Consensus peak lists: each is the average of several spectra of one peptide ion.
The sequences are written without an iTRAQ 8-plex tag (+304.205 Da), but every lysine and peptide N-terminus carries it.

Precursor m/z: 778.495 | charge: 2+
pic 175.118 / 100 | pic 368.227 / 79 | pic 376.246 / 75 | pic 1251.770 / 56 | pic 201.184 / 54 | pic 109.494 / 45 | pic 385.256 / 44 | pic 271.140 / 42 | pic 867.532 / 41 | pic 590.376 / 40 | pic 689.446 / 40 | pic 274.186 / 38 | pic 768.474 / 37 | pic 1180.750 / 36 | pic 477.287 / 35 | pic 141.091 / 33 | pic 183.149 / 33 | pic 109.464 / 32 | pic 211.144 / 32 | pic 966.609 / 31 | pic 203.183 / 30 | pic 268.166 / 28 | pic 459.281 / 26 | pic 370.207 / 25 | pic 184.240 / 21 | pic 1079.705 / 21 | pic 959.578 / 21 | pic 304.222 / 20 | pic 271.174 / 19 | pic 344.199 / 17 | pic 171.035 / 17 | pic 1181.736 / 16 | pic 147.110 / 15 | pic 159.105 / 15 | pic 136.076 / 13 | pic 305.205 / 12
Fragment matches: y1 +R 175.12 | y3 +PL 385.26 | y7 768.47 | y8 +V 867.53 | y9 +V 966.61 | y10 +L 1079.71 | y11 +T 1180.75 | b1 +A 376.25 | b2 +T 477.29 | b3 +L 590.38 | b4 +V 689.45 | b7 +VGN 959.58 | y2-NH3 271.17 | y3-NH3 368.23 | b2-H2O 459.28 | b10-NH3 1251.77 | internal LP-CO 183.15 | internal LP 211.14 | internal VGN 271.14 | internal VVGN 370.21 | y11 isotope 1181.74
Best candidate: ATLVVGNVLPLR - 99%
Modifications: only the fixed ones
Chemical formula: C64[13C]7H126N19[15N]O18
Calculated monoisotopic mass: 1554.9764 Da
Matched intensity: 69%
Residues the ladder does not order: G6-N7, V8-L9, P10-L11

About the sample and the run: The sample was obtained from Arabidopsis thaliana. Fragmentation mode: HCD.